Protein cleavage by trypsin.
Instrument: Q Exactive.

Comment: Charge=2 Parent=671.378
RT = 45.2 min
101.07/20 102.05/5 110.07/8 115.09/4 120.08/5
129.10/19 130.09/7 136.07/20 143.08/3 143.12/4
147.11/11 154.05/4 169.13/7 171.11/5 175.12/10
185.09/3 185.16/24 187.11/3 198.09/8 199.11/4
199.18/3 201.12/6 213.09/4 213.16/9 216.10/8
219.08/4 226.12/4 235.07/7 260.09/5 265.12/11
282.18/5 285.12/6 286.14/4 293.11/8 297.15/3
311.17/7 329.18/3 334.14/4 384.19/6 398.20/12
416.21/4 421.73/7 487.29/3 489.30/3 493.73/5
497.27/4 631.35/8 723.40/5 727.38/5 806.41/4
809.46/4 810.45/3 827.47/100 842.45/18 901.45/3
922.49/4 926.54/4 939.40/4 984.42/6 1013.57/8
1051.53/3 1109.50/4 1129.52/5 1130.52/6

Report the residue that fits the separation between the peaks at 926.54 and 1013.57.
The gap equals 87.03 and corresponds to serine (S), which has a residue mass of 87.03.

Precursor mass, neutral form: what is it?
Computed: 1340.741 Da. Method: (m/z − 1.00728) × 2.

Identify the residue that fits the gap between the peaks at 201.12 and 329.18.
The match is glutamine (Q): gap 128.06, residue mass 128.06.

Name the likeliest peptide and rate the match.
LSQSVPVGGTIQR, high, 99%

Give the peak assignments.
immonium Q at 101.07, y1 at 175.12, int. GGT-H2O at 198.09, b2 at 201.12, int. GGT at 216.10, b3-H2O at 311.17, b3 at 329.18, b4-H2O at 398.20, b4 at 416.21, b5-H2O at 497.27, y6 at 631.35, y8-H2O at 809.46, y8-NH3 at 810.45, y8 at 827.47, y9 at 926.54, y10 at 1013.57
Apparently also in the isolation window: YEEAQAYIQTK (2+), giving y1 at 147.11, b2 at 293.11, y4 at 489.30, y6 at 723.40, y8 at 922.49, y9 at 1051.53